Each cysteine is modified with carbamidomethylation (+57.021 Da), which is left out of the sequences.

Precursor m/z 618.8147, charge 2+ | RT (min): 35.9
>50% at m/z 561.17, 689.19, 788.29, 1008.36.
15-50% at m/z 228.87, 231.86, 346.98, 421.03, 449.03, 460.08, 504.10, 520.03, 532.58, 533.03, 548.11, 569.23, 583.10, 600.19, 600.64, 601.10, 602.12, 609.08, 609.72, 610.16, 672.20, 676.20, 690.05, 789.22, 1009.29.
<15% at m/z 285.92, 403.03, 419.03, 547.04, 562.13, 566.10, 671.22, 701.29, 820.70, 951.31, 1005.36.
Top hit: VEGYVQTIDGR
Confidence in the match: 50%
Runners-up: VEGYVQTLDGR - 50%
These differ only by I and L, which have the same mass.
Measured neutral mass: 1235.615 Da
Labelled peaks for the first candidate: b2 at 228.87, y2 at 231.86, b3 at 285.92, y3 at 346.98, a4 at 421.03, b4 at 449.03, y4 at 460.08, b5 at 548.11, y5 at 561.17, y5 iso1 at 562.13, y10++ at 569.23, precursor-H2O++ at 609.72, y6-H2O at 671.22, y6-NH3 at 672.20, b6 at 676.20, y6 at 689.19, y6 iso1 at 690.05, y7 at 788.29, y7 iso1 at 789.22, y8 at 951.31, b9 at 1005.36, y9 at 1008.36, y9 iso1 at 1009.29

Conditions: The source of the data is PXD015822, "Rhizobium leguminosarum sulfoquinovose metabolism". Origin (species): Rhizobium cf. leguminosarum. Conditions of this sample: material: whole cell lysate; treatment: sulfoquinovose. Digestion: trypsin. The instrument was LTQ Orbitrap Elite, and the fragmentation method was CID. Fragment tolerance: 0.5 m/z.